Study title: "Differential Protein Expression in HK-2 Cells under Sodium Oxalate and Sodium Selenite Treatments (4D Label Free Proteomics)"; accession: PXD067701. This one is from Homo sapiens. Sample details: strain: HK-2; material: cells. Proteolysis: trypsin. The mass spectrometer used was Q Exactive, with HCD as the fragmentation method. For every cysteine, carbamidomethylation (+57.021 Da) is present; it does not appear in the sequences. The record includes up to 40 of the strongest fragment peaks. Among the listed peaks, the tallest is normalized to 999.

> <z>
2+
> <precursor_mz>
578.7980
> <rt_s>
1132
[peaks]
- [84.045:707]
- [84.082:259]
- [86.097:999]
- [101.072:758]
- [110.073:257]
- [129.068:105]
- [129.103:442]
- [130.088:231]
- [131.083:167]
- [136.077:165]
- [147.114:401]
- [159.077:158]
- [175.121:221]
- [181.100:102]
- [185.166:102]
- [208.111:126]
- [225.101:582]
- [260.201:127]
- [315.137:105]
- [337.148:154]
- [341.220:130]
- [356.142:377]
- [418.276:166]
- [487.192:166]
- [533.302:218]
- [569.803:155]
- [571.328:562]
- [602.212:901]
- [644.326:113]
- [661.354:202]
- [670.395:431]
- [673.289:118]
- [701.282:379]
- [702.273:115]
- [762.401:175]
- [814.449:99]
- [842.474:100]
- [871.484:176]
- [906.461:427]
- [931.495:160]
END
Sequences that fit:
* GGGGGGGSVPGIER: probable, 85%
* something unlisted: outside chance, 15%
Precursor error: +15.7 ppm
Bonds covered: 4 of 13
Protein: Heterogeneous nuclear ribonucleoprotein M (HNRNPM, P52272)
Peptide ends: one end was not made by the enzyme
Stretches of unproven order: G7-S8, P10-E13
Annotated peaks: Imm-L/I 86.097, Imm-E-H2O 84.045, y5 571.328, y6 670.395, y1 175.121, b8 487.192, y8 814.449